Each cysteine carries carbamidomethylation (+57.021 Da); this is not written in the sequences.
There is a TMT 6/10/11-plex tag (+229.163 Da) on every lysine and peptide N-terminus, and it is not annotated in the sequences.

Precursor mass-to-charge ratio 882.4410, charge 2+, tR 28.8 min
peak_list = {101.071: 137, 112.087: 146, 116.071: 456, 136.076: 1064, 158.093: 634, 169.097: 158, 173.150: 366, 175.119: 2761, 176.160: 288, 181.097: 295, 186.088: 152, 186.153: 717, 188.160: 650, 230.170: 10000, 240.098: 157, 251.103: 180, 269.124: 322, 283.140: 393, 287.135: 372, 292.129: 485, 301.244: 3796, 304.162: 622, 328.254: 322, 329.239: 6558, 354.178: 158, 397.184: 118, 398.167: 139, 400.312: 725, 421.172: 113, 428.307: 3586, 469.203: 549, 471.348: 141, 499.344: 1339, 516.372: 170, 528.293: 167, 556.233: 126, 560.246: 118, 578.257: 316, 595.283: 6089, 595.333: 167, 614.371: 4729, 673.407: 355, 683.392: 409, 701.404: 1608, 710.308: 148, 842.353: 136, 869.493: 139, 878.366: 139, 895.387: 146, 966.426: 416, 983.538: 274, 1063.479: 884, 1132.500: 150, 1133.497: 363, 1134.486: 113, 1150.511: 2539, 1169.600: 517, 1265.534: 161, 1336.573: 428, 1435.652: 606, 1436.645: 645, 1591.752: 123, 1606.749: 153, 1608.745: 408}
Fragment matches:
101.071  imm Q
112.087  imm R-NH3
136.076  imm Y
158.093  y1-NH3
169.097  PA internal
175.119  y1
186.088  AN internal
230.170  whole tag
283.140  PAN internal
287.135  y2-NH3
292.129  YQ internal
301.244  a1
304.162  y2
329.239  b1
354.178  PANA internal
400.312  a2
421.172  YQE internal
428.307  b2
469.203  PANAD internal
471.348  a3
499.344  b3
578.257  y4-NH3
595.283  y4
614.371  b4
673.407  a5
683.392  b5-H2O
701.404  b5
710.308  y5
869.493  b7
878.366  y7-NH3
895.387  y7
966.426  y8
983.538  b8
1063.479  y9
1132.500  y10-H2O
1150.511  y10
1169.600  b10
1265.534  y11
1336.573  y12
1435.652  y13
1436.645  y13 isotope
Peptide: VVAN[+0.9840]SPANADYQER
Match confidence: 0.99
Could also be: none
Mods: deamidation on N4
Elemental formula: C72[13C]4H119N20[15N]O27
Mass error: -0.8 ppm
Order not shown by the fragments: Y11-Q12

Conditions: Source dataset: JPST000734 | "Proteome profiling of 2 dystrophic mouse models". In terms of species, the sample is from Mus musculus. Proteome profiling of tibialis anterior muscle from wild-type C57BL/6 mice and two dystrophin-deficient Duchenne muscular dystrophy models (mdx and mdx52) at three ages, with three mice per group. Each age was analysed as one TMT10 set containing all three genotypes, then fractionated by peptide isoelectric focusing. Recorded for this sample: strain: C57BL/6 background; material: tibialis anterior muscle; health: mixed: healthy and Duchenne muscular dystrophy models; time: 80 weeks of age; multiplexed genotypes: wild type, mdx, mdx52 (3 mice each); fraction: IEF fraction 15. Protease for the digest: trypsin. Fragment spectra were generated by HCD and measured on Q Exactive.